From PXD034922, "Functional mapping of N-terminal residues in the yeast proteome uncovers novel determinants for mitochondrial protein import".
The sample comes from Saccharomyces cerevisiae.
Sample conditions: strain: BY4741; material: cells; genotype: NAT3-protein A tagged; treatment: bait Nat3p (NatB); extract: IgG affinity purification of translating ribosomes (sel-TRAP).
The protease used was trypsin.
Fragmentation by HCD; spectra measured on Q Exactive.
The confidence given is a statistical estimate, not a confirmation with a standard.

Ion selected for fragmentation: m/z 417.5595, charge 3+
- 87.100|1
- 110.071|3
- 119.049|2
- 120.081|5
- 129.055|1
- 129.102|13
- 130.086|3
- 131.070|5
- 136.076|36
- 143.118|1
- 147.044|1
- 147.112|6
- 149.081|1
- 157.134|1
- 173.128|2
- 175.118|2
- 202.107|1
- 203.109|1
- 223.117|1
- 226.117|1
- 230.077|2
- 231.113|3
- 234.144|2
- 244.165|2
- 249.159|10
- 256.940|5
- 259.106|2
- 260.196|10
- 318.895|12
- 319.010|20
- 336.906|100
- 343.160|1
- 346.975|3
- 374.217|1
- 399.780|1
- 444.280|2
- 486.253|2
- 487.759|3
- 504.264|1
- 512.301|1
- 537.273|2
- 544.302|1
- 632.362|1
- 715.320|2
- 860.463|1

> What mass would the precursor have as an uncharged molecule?
By the relation M = (m/z − 1.00728) × 3, M is 1249.657 Da.

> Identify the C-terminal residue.
Lysine, written K.

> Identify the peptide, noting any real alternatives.
YINDLKEDLK - confident, 99%

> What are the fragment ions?
129.10 = y1-H2O, 130.09 = y1-NH3, 136.08 = Imm-Y, 147.11 = y1, 249.16 = a2, 260.20 = y2, 343.16 = IND internal, 486.25 = y4-H2O, 487.76 = y8++, 504.26 = y4, 544.30 = y9++, 632.36 = y5, 860.46 = y7